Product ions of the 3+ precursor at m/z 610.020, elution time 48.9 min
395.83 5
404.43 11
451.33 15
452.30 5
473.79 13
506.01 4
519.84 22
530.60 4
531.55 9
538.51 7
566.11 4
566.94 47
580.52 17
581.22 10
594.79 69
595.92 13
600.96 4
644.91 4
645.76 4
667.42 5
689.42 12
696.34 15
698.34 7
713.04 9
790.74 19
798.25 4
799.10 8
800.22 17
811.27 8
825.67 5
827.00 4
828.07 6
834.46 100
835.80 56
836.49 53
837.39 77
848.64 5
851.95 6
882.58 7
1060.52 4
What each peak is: 451.33 -> y1 +K[TMTpro]; 580.52 -> y2 +T[Formyl]; 790.74 -> y4 +PL; 395.83 -> y4^2+; 473.79 -> y5^2+ +R; 538.51 -> y6^2+ +E; 566.94 -> y7^2+ +G; 713.04 -> y9^2+ +YE; 404.43 -> b1 +[TMTpro]-V; 696.34 -> b3 +YE; 882.58 -> b5 +GE; 519.84 -> b6^2+ +R; 689.42 -> b9^2+ +PLT[Formyl]; 452.30 -> y1 iso1
Best candidate: [TMTpro]-VYEGERPLT[Formyl]K[TMTpro] (90%)
Mods: a TMTpro tag on the N-terminus, formylation on T9 and a TMTpro tag on K10
Chemical formula: C70[13C]14H136N16[15N]4O24
Matched intensity: 29%
Backbone bonds with an ion: 7 of 9
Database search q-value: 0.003
Species: Mus musculus

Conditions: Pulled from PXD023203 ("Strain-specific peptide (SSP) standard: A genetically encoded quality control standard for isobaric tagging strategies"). Species sampled: Mus musculus. The sample: material: liver; mixed channels: liver from 8 mouse strains (129S1/SvImJ, A/J, C57BL/6J, CAST/EiJ, NOD/ShiLtJ, NZO/HlLtJ, PWK/PhJ, WSB/EiJ). Protein cleavage by trypsin. The mass spectrometer used was Orbitrap Eclipse, with CID as the fragmentation method. Fragments were measured at unit resolution, so match them within 0.5 m/z.